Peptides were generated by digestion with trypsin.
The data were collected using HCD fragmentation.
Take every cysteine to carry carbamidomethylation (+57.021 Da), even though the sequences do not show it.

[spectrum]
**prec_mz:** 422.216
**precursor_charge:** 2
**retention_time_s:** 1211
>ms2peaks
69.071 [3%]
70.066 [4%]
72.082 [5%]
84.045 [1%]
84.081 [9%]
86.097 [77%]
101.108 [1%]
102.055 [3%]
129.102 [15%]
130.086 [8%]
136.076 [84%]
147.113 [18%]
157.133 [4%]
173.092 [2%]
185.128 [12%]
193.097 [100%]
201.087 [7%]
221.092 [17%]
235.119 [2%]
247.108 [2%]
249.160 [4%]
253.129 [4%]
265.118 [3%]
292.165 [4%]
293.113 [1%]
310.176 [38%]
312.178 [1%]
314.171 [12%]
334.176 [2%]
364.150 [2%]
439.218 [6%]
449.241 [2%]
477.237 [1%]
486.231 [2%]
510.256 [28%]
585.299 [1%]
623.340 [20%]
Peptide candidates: {"GYIAEYK": "secure"}
PTMs: none; Chemical formula: C40H58N8O12; Matched intensity: 94%; Observed mass: 842.417 Da
Interpreted peaks: E-H2O immonium at 84.05 | K-NH3 immonium at 84.08 | L/I immonium at 86.10 | K immonium at 101.11 | E immonium at 102.06 | y(1)-H2O at 129.10 | y(1)-NH3 at 130.09 | Y immonium at 136.08 | y(1) at 147.11 | int IA-CO at 157.13 | int AE-CO at 173.09 | int IA at 185.13 | a(2) at 193.10 | int AE at 201.09 | b(2) at 221.09 | int EY-CO at 265.12 | y(2)-H2O at 292.17 | int EY at 293.11 | y(2) at 310.18 | int IAE at 314.17 | b(3) at 334.18 | int AEY at 364.15 | y(3) at 439.22 | int YIAE at 477.24 | y(4) at 510.26 | y(5) at 623.34